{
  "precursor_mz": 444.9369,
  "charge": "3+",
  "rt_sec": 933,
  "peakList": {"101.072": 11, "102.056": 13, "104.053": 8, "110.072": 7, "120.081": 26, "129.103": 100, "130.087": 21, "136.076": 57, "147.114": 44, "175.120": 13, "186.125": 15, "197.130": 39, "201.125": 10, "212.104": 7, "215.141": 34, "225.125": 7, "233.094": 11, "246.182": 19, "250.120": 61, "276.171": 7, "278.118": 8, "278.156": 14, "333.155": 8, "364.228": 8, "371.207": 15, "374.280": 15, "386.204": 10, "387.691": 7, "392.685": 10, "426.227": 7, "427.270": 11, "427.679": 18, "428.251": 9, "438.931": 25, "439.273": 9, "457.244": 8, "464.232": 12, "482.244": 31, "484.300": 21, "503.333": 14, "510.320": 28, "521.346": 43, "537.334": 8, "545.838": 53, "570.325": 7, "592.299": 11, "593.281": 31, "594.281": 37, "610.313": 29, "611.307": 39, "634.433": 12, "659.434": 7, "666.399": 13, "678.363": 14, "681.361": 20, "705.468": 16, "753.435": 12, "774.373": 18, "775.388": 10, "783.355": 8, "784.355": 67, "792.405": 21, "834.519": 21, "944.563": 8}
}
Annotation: y1 +K (147.11), y2 +V (246.18), y3 +K (374.28), y4 +F (521.35), y5 +L (634.43), y6 +A (705.47), y7 +E (834.52), y9++ +GK (510.32), y10++ +A (545.84), y10+++ (364.23), y1-H2O (129.10), y1-NH3 (130.09), y4-H2O (503.33), y10-NH3++ (537.33), b2-H2O (225.13), b6-H2O (610.31), b6-NH3 (611.31), b7-H2O (681.36), a1 (102.06), a2 (215.14), precursor-H2O+++ (438.93), int. AGKE (386.20), immonium F (120.08)
Top hit: ELAGKEALFKVK (prob. 99%)
PTMs: none
Formula: C62H105N15O17
Monoisotopic mass: 1331.7813 Da
Mass error: +5.7 ppm
Backbone bonds with an ion: 9 of 11
Protein: Trigger factor (tig, A0A8S0Y1G2)
Organism: Acididesulfobacillus acetoxydans
Observed mass: 1331.789 Da

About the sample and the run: Source organism: Acididesulfobacillus acetoxydans. Experimental condition: strain: DSM 29876; material: cells; medium: anoxic basal medium with glycerol and yeast extract; time: mid-exponential phase; treatment: nitrate as electron acceptor (20 mM nitrate). The proteins were cleaved with trypsin. MS/MS on Orbitrap Exploris 480, fragmentation by HCD.